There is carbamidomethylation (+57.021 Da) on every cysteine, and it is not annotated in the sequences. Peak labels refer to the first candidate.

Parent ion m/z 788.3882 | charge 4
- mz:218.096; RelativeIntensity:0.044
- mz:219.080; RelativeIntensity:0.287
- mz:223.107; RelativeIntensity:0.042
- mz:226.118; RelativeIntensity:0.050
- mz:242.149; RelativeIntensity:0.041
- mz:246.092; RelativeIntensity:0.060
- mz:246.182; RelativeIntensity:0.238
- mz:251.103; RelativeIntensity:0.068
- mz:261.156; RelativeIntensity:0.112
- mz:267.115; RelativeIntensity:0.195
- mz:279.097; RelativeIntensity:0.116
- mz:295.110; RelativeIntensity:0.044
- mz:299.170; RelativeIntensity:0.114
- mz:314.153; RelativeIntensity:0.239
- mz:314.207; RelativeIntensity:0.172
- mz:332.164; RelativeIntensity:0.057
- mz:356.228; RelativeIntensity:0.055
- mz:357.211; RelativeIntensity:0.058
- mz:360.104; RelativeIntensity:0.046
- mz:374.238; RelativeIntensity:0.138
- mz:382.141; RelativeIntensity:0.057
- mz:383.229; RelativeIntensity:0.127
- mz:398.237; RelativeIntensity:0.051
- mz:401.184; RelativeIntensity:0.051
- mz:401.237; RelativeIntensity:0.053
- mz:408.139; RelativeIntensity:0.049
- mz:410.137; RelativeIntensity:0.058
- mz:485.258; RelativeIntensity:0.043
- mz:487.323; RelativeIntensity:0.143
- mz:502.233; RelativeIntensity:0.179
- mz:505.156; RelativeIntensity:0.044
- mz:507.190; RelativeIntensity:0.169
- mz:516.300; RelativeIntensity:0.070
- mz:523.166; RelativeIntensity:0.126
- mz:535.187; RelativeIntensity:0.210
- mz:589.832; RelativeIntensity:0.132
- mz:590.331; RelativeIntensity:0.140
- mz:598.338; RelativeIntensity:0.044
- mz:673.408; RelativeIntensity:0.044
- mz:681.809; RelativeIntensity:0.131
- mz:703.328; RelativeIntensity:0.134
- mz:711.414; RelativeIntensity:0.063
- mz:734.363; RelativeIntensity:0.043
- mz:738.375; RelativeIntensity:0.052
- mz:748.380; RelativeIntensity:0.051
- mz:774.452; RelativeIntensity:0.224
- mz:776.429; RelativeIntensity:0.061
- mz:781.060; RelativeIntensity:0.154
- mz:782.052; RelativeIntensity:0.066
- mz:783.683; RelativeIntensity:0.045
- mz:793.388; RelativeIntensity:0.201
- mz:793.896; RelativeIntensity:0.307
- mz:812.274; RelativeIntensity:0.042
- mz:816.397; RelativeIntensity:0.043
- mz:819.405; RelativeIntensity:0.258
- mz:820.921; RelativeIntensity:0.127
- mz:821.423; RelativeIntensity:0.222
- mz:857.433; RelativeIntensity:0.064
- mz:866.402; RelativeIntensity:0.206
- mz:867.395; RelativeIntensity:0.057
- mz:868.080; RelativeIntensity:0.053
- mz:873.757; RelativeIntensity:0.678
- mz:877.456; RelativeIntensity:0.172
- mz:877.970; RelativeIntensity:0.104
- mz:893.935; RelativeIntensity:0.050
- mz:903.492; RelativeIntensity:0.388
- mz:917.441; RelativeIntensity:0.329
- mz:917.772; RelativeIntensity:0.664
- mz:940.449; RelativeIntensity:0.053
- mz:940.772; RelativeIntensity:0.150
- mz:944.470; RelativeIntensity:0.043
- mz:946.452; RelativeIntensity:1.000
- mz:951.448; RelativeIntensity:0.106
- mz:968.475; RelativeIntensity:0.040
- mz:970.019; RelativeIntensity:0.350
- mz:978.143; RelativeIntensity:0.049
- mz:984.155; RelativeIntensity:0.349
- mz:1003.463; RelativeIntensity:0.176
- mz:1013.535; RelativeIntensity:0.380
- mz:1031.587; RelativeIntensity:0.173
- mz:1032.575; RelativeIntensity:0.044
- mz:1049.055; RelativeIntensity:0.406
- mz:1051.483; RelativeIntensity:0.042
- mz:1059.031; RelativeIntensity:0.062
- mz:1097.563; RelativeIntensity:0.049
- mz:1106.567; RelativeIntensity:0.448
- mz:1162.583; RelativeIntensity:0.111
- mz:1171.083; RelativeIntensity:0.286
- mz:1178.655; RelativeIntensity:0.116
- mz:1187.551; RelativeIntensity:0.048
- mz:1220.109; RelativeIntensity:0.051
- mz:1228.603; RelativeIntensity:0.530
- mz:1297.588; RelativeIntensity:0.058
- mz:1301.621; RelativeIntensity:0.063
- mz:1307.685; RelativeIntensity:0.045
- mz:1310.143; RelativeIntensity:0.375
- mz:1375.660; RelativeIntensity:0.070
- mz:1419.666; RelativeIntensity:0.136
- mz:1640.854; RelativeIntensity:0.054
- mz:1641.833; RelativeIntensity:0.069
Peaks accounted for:
246.182 → y2
374.238 → y3
487.323 → y4
673.408 → y5
774.452 → y6
903.492 → y7
1031.587 → y8
516.300 → y8(2+)
1178.655 → y9
589.832 → y9(2+)
1307.685 → y10
820.921 → y13(2+)
877.456 → y14(2+)
970.019 → y16(2+)
1013.535 → y17(2+)
1049.055 → y18(2+)
1106.567 → y19(2+)
1171.083 → y20(2+)
781.060 → y20(3+)
1228.603 → y21(2+)
819.405 → y21(3+)
1310.143 → y22(2+)
873.757 → y22(3+)
1375.660 → y23(2+)
917.441 → y23(3+)
946.452 → y24(3+)
984.155 → y25(3+)
314.207 → b3
401.237 → b4
356.228 → y3-H2O
357.211 → y3-NH3
1097.563 → y19-H2O(2+)
1162.583 → y20-NH3(2+)
1301.621 → y22-NH3(2+)
383.229 → b4-H2O
1051.483 → b19-H2O(2+)
219.080 → int. SM
242.149 → int. LQ
251.103 → int. YD-CO
267.115 → int. MY-CO
279.097 → int. YD
295.110 → int. MY
314.153 → int. ISM-H2O
332.164 → int. ISM
360.104 → int. DED
382.141 → int. SMY
408.139 → int. YDE
410.137 → int. MYD
523.166 → int. YDED
590.331 → y9(2+)+i
821.423 → y13(2+)+i
917.772 → y23(3+)+i
Candidate: SIISMYDEDASGKLGFEEFKETWLQVK, probability 99%
PTMs: none
Molecular formula: C143H216N32O46S
Theoretical neutral mass: 3149.5267 Da
Mass error: -1.0 ppm
Backbone bonds with an ion: 21 of 26
Protein's organism: Nematostella vectensis
Observed mass: 3149.524 Da

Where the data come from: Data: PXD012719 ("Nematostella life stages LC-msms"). The biological source of the sample is Nematostella vectensis. The enzyme used for digestion was trypsin. The peptide ions were fragmented by HCD; the mass spectrometer was Q Exactive.